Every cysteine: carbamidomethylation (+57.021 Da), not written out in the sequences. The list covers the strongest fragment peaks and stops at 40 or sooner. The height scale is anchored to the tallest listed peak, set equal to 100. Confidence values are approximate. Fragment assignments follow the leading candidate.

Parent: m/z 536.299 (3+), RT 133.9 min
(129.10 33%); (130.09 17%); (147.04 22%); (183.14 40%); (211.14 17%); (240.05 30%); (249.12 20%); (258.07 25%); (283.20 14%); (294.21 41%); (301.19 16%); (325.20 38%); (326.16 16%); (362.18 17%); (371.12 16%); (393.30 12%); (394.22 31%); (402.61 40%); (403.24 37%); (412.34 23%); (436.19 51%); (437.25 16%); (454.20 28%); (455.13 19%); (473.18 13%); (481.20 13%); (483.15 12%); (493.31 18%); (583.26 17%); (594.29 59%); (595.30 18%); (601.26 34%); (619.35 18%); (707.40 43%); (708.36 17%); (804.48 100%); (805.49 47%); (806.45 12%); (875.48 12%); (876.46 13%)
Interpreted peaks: 147.04 is y1, 294.21 is y2, 594.29 is y5, 707.40 is y6, 804.48 is y7, 875.48 is y8, 258.07 is b2, 371.12 is b3, 129.10 is y1-H2O, 240.05 is b2-H2O, 454.20 is b4-H2O, 601.26 is b5-H2O, 393.30 is y3 or b7-H2O 2+, 402.61 is y7 2+ or b7 2+, 595.30 is y5 iso1, 708.36 is y6 iso1, 805.49 is y7 iso1
Matches:
  EQLTFLAPLNSVFK: 99%
Formula: C76H119N17O21
Monoisotopic mass: 1605.8766 Da
Matched intensity: 54%
Backbone bonds with an ion: 8 of 13
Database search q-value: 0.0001
Observed mass: 1605.875 Da
Order not fixed by the main ion series: E1-Q2, T4-L6, N10-V12

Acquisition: Material from Mus musculus was analysed. Protease used: trypsin. Fragment masses are of low resolution, good to about 0.5 m/z.